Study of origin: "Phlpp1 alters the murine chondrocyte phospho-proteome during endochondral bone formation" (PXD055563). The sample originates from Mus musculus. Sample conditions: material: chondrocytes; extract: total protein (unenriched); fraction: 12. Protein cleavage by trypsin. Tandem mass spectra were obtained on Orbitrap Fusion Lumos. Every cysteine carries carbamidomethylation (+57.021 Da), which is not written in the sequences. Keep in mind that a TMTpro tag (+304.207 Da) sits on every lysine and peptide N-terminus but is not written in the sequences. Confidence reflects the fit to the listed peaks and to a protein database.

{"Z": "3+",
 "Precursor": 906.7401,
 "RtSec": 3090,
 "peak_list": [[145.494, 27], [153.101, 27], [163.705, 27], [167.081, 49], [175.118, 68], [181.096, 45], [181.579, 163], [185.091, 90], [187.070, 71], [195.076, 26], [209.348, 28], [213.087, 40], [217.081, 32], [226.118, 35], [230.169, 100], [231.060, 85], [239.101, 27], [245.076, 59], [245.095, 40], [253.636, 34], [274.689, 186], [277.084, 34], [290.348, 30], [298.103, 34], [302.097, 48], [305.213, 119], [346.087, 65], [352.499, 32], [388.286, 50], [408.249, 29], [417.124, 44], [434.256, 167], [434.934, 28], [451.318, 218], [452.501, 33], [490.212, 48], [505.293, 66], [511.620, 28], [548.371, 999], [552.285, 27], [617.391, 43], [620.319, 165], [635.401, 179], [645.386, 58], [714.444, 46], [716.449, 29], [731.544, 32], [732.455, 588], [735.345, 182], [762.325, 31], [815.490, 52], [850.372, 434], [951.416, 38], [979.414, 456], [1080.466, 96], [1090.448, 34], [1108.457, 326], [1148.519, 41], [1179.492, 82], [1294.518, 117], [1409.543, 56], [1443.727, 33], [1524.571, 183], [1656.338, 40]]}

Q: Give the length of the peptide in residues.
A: A total of 19 residues.

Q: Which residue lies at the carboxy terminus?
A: It is lysine (K).

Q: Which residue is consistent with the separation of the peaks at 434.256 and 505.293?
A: The two peaks differ by 71.037; this matches alanine (A), residue mass 71.037.

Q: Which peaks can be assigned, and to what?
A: y1 (451.32), y2 (548.37), y2^2+ (274.69), y3 (635.40), y4 (732.46), y18^3+ (762.33), b1 (434.26), b2 (505.29), b3 (620.32), b4 (735.35), b5 (850.37), b6 (979.41), b7 (1108.46), b8 (1179.49), b9 (1294.52), b10 (1409.54), b11 (1524.57), y3-H2O (617.39), y4-H2O (714.44), y5-CH4SO (815.49), b7-H2O (1090.45), a6 (951.42), a7 (1080.47), internal-PS-H2O (167.08), internal-PS (185.09), internal-AD (187.07), internal-SE (217.08), internal-DD (231.06), internal-DE (245.08), internal-M[Oxidation]P (245.10), internal-EM[Oxidation] (277.08), internal-ADD (302.10), internal-DDD (346.09), internal-ADDD (417.12), intact tag (305.21)

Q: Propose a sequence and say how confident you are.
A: EADDDEEADDDVSEM[Oxidation]PSPK
Probability correct: 99%